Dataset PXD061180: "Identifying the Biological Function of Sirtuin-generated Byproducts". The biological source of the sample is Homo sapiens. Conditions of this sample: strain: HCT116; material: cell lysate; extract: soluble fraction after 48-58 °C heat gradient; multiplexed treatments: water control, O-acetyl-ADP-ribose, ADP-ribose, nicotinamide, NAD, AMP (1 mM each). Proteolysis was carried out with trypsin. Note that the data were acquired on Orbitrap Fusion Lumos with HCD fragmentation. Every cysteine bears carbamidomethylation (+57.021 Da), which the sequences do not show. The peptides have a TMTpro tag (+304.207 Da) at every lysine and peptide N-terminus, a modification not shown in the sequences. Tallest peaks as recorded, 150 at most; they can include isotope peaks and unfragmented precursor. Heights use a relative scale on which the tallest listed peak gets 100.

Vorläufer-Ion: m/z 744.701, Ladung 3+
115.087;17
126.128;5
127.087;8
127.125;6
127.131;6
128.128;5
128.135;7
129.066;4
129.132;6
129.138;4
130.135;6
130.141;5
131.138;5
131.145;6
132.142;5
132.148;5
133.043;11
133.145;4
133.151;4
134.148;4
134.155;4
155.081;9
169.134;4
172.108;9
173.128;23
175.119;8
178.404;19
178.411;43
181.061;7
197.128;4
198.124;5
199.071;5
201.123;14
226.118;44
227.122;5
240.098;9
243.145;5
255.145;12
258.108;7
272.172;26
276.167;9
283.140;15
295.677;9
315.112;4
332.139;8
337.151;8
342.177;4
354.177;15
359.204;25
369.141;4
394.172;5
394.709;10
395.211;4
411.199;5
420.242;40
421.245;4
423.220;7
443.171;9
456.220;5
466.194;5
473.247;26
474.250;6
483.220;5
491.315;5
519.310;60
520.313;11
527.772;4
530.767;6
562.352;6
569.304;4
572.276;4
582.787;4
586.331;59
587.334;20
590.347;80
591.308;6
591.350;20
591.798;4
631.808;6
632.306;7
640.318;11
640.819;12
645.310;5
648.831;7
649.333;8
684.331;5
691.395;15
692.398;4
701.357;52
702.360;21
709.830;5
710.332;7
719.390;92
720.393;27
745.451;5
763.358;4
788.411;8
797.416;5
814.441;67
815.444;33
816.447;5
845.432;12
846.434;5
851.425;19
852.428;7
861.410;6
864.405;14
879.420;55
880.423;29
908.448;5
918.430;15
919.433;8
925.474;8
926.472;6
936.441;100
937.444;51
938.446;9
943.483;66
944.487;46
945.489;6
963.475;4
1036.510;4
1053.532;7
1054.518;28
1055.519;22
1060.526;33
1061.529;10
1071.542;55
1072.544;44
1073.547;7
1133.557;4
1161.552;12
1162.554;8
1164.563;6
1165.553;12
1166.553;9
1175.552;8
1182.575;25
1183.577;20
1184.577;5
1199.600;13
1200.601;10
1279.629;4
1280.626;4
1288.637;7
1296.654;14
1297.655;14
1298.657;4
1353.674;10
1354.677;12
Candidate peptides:
* DVAECGPQQELDLNSPR (99%)
Calculated mass: 2231.0813 Da; Cleavages seen: 16 of 16; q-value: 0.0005; Protein match: Mini-chromosome maintenance complex-binding protein (MCMBP, Q9BTE3)
Matched peaks: 936.441 -> b6; 719.390 -> b4; 590.347 -> b3; 814.441 -> y7; 943.483 -> y8; 519.310 -> b2; 586.331 -> y5; 1071.542 -> y9; 879.420 -> b5; 701.357 -> y6; 937.444 -> b6 iso1; 944.487 -> y8 iso1; 1072.544 -> y9 iso1; 226.118 -> internal PQ; 420.242 -> b1; 815.444 -> y7 iso1; 880.423 -> b5 iso1; 1054.518 -> y9-NH3; 720.393 -> b4 iso1; 473.247 -> y4; 272.172 -> y2; 1182.575 -> y10-NH3; 359.204 -> y3; 1055.519 -> y9-NH3 iso1; 702.360 -> y6 iso1; 591.350 -> b3 iso1; 1183.577 -> y10-NH3 iso1; 587.334 -> y5 iso1; 851.425 -> a5; 354.177 -> internal PQQ; 691.395 -> a4; 918.430 -> b6-H2O; 283.140 -> internal GPQ; 1297.655 -> y11 iso1; 1296.654 -> y11; 1199.600 -> y10; 640.819 -> y11-NH3^2+ iso1; 255.145 -> y2-NH3; 1354.677 -> y12 iso1; 1161.552 -> b8; 640.318 -> y11-NH3^2+; 133.043 -> imm. C(cam); 520.313 -> b2 iso1; 1353.674 -> y12; 1200.601 -> y10 iso1; 443.171 -> internal CGPQ; 240.098 -> internal QE-H2O; 938.446 -> b6 iso2; 155.081 -> internal GP; 649.333 -> y11^2+ iso1; 1162.554 -> b8 iso1; 175.119 -> y1; 127.087 -> internal GP-CO; 919.433 -> b6-H2O iso1; 925.474 -> y8-H2O; 852.428 -> a5 iso1; 1053.532 -> y9-H2O; 258.108 -> internal QE; 648.831 -> y11^2+; 128.135 -> reporter; 1073.547 -> y9 iso2; 129.132 -> reporter; 127.131 -> reporter; 945.489 -> y8 iso2; 926.472 -> y8-H2O iso1; 861.410 -> b5-H2O; 474.250 -> y4 iso1; 130.135 -> reporter; 127.125 -> reporter; 562.352 -> a3; 131.145 -> reporter; 491.315 -> a2; 411.199 -> internal GPQQ; 132.148 -> reporter; 132.142 -> reporter; 198.124 -> internal PQ-CO; 227.122 -> internal PQ iso1; 908.448 -> a6; 684.331 -> y6-NH3; 130.141 -> reporter; 816.447 -> y7 iso2; 483.220 -> internal PQQE; 128.128 -> reporter; 131.138 -> reporter; 126.128 -> reporter; 456.220 -> y4-NH3; 797.416 -> y7-NH3; 1184.577 -> y10-NH3 iso2; 133.145 -> reporter; 692.398 -> a4 iso1; 342.177 -> y3-NH3; 134.155 -> reporter; 1298.657 -> y11 iso2; 1279.629 -> y11-NH3; 129.138 -> reporter; 134.148 -> reporter; 1280.626 -> y11-NH3 iso1; 421.245 -> b1 iso1; 1133.557 -> a8; 569.304 -> y5-NH3; 133.151 -> reporter; 315.112 -> internal CGP